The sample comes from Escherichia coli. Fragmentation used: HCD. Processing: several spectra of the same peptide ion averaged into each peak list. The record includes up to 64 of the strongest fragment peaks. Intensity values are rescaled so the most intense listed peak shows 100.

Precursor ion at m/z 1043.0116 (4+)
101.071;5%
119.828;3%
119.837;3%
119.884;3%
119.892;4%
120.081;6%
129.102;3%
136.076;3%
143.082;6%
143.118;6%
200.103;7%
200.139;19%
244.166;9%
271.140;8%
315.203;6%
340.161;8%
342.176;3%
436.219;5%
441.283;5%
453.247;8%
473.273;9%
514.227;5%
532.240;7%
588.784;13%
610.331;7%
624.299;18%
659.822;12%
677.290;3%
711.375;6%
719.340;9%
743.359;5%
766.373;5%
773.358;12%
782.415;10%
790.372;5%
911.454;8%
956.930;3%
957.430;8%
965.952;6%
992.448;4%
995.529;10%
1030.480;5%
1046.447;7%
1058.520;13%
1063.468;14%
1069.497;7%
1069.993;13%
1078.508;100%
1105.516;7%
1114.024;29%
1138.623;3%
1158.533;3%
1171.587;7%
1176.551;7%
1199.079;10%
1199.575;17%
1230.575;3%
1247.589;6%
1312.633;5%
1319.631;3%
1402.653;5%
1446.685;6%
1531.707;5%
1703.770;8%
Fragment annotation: y2 244.166; y3 315.203; y5 473.273; y6 610.331; y7 711.375; y8 782.415; y9 911.454; y10 1058.520; y14 1531.707; y14++ 766.373; y16 1703.770; y18++ 965.952; y21++ 1078.508; y21+++ 719.340; y22++ 1114.024; y24++ 1199.079; y27++ 1312.633; b3 342.176; b5 514.227; b6 677.290; b7 790.372; b10 1063.468; b11 1176.551; b12 1247.589; b14 1446.685; y1-H2O 129.102; y18-NH3++ 957.430; y21-H2O++ 1069.497; y21-NH3++ 1069.993; y22-NH3++ 1105.516; b10-NH3 1046.447; b11-H2O 1158.533; b12-NH3 1230.575; a2 200.139; int AA 143.082; int AQ 200.103; int AAQ 271.140; int PGAN 340.161; int PGANI 453.247; imm(Q) 101.071; imm(F) 120.081; imm(Y) 136.076; y24++ isotope 1199.575
Proposed peptide: NLNGDYISDALAAQVGGIGIAPGANIGDEC(cam)ALFEATHGTAPK
Estimated confidence: almost certain, 99%
Molecular formula: C180H282N50O62S | Monoisotopic mass: 4168.0171 Da | Intensity explained: 76% | Protein match: Isocitrate dehydrogenase [NADP] (icd, P08200) | Location: 303-344 | Taxon: Escherichia coli